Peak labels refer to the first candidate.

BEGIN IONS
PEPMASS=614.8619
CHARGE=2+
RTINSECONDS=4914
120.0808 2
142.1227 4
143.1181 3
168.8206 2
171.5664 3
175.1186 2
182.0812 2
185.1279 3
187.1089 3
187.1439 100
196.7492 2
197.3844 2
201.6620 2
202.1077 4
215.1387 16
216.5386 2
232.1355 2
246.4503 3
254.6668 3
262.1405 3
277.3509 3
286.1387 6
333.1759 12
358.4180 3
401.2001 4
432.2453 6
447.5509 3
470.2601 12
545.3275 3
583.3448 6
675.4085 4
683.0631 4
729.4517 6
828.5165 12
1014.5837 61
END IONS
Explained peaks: 262.1405 = y2, 333.1759 = y3, 432.2453 = y4, 545.3275 = y5, 729.4517 = y7, 828.5165 = y8, 1014.5837 = y10, 215.1387 = b2, 401.2001 = b4, 187.1439 = a2, 185.1279 = int. LA, 286.1387 = int. GEV
Top hit: TIGEVLALVADK (0.99)
Chemical formula: C55H97N13O18 | Explained intensity: 75% | Bonds covered: 7 of 11 | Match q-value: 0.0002 | Protein match: Carrier domain-containing protein (THSYN_22965, A0A2K8UD89) | Location: 62-73 | Residues the ladder does not order: T1-I2, G3-E4, L6-A7, D11-K12

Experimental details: Organism of origin: Candidatus Thiodictyon syntrophicum str. Cad16. The sample: strain: Cad16T; genome: GCA_002813775.1; material: cells from in situ dialysis bag culture; medium: autotrophic Pfennig's medium II; setting: Lake Cadagno chemocline, in situ. The digestion used trypsin. These are HCD spectra acquired on Q Exactive.